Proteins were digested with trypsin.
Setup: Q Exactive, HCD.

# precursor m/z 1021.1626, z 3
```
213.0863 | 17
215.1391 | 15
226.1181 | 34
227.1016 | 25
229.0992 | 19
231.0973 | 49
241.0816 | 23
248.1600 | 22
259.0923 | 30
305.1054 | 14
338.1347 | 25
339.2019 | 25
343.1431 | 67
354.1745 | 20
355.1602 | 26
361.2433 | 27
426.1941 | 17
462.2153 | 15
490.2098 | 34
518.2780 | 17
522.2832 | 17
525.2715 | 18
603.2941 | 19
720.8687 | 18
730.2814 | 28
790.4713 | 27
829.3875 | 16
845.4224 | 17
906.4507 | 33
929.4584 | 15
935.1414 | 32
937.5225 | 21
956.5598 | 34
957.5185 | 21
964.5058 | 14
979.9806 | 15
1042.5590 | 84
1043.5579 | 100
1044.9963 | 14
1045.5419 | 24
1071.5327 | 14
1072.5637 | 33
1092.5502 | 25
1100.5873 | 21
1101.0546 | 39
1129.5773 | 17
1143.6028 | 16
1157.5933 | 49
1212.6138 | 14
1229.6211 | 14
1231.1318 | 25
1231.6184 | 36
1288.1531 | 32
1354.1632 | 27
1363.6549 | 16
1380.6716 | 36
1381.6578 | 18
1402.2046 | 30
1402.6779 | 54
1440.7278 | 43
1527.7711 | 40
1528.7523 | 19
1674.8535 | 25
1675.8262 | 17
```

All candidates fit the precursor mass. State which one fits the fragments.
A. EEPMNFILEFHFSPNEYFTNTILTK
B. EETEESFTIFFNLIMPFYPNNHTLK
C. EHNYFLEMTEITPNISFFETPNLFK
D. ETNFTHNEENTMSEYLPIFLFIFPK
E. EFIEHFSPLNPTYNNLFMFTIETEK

Candidate A, EEPMNFILEFHFSPNEYFTNTILTK. b and y ions matched to peaks: 18 for A, 3 for B, 2 for C, 1 for D and 0 for E.

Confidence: 99%
Fragment annotation: 231.0973 -> a2, 241.0816 -> b2-H2O, 248.1600 -> y2, 259.0923 -> b2, 338.1347 -> b3-H2O, 343.1431 -> int(PMN), 361.2433 -> y3, 490.2098 -> int(PMNF), 603.2941 -> int(PMNFI), 720.8687 -> y12++, 730.2814 -> b6-H2O, 790.4713 -> y7, 906.4507 -> y15++, 937.5225 -> y8, 979.9806 -> y16++, 1092.5502 -> y18-NH3++, 1100.5873 -> y9, 1101.0546 -> y18++, 1157.5933 -> y19++, 1212.6138 -> y10-NH3, 1229.6211 -> y10, 1231.1318 -> y20++, 1288.1531 -> y21++, 1402.2046 -> y23++, 1440.7278 -> y12, 1527.7711 -> y13, 1674.8535 -> y14